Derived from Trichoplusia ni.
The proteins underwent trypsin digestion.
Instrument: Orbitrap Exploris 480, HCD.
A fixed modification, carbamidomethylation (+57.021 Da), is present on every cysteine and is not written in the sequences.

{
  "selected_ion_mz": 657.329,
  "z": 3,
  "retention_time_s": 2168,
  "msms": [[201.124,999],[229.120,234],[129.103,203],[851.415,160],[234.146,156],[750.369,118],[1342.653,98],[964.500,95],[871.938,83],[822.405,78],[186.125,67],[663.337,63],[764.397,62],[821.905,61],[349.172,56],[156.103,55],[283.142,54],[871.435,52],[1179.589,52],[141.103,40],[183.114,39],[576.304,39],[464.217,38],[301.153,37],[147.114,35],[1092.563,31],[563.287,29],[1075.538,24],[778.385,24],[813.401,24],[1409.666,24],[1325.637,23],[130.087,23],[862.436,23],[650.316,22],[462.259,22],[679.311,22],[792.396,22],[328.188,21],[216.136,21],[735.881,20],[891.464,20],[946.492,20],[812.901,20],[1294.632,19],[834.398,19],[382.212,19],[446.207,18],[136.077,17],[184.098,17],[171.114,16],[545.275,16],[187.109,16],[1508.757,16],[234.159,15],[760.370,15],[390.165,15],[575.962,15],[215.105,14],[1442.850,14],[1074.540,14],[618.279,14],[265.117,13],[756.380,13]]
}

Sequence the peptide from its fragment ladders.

The neutral mass of the precursor (m/z 657.329, 3+) is 1968.965 Da.

y series, read from the C-terminus, starting from water plus a proton (19.018):
y1 147.114: +128.096 = K
y2 234.146: +87.032 = S
y3 349.172: +115.026 = D
y4 462.259: +113.087 = L/I
y5 576.304: +114.045 = N
y6 663.337: +87.033 = S
y7 750.369: +87.032 = S
y8 851.415: +101.046 = T
y9 964.500: +113.085 = L/I
y10 1092.563: +128.063 = Q
y11 1179.589: +87.026 = S
y12 1342.653: +163.064 = Y
MH+ - last y ion: 627.32 = an open gap

b ladder as read from the N-terminus, with a proton (1.007) as the base:
b2 229.120: +228.113 = a mass that would fit D + L/I, or E + V, or M + P
b3 328.188: +99.068 = V

From b 328.188, y 1342.653 and the neutral mass: 300.14 = a mass that would fit H + Y, or N + W

From these steps alone: <gap 228.113>V<gap 300.14>YSQLTSSNLDSK. Leu and Ile weigh the same, so both are written L.

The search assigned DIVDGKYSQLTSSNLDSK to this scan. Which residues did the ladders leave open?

- DI: calculated 228.111, observed 228.113
- DGK: calculated 300.143, observed 300.14
Its calculated mass is 1968.964 Da, and the precursor gives 1968.965.

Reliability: high, 99%
Peak annotations: 201.124 a2; 229.120 b2; 129.103 y1-H2O; 851.415 y8; 234.146 y2; 750.369 y7; 1342.653 y12; 964.500 y9; 871.938 y16++ isotope; 822.405 y15++ isotope; 186.125 int. GK; 663.337 y6; 764.397 y14++; 821.905 y15++; 349.172 y3; 871.435 y16++; 1179.589 y11; 576.304 y5; 464.217 int. DGKY; 301.153 int. DGK; 147.114 y1; 1092.563 y10; 1075.538 y10-NH3; 813.401 y15-NH3++; 1325.637 y12-NH3; 130.087 y1-NH3; 862.436 y16-H2O++; 462.259 y4; 328.188 b3; 216.136 y2-H2O; 735.881 y13++; 946.492 y9-H2O; 812.901 y15-H2O++; 834.398 y8-NH3; 136.077 Imm-Y; 187.109 int. VD-CO; 390.165 int. TSSN; 215.105 int. VD; 1074.540 y10-H2O